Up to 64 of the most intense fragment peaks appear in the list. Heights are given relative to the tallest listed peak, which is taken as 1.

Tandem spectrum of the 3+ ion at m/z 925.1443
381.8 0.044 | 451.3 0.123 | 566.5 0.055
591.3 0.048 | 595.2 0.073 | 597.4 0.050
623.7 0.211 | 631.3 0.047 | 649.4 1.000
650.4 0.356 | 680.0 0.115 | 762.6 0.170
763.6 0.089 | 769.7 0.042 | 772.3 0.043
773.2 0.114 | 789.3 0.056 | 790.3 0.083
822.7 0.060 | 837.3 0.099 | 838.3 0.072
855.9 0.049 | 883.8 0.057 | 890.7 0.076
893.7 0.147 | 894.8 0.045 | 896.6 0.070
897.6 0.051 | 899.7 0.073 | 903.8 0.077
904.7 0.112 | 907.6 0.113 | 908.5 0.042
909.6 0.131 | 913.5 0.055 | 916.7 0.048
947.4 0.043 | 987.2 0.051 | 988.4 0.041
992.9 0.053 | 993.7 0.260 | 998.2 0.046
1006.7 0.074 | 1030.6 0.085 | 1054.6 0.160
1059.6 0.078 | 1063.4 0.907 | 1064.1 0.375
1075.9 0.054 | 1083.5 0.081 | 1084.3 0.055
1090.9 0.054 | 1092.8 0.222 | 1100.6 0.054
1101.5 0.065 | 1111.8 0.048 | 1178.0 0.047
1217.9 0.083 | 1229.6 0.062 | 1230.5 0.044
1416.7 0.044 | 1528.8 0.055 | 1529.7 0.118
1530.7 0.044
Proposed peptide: C(cam)SATGNPTPTLEWIGGPSGQLPTK(tmtpro) [0.99]
Mods: carbamidomethylation on C1 and a TMTpro tag on K24
Elemental formula: C115[13C]7H194N30[15N]2O39S
Calculated mass: 2772.4077 Da
Precursor mass error: +1.2 ppm
Explained intensity: 53%
Cleavages seen: 12 of 23
Precursor neutral mass: 2772.411 Da
Residues the ladder does not order: C1-N6, P7-T8, P9-T10, P17-G19, P22-T23
Peak assignments: 381.8 is y4++, 451.3 is y1, 566.5 is y8++, 591.3 is b6, 623.7 is y10++, 649.4 is y3, 650.4 is y3 iso1, 680.0 is y11++, 762.6 is y4, 763.6 is y4 iso1, 772.3 is b8-NH3, 773.2 is y12++, 789.3 is b8, 837.3 is y13++, 890.7 is y5, 893.7 is y14++, 1006.7 is b20++, 1063.4 is b21++, 1100.6 is b11, 1229.6 is b12, 1230.5 is b12 iso1, 1528.8 is b14

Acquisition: The sample was obtained from Rattus norvegicus. Recorded for this sample: material: neurointermediate lobe of pituitary; strain: Sprague Dawley; fraction: 10. The proteins underwent trypsin digestion. Fragmentation was carried out by CID, with Orbitrap Fusion Lumos as the instrument. Fragments were measured at unit resolution, so match them within 0.5 m/z.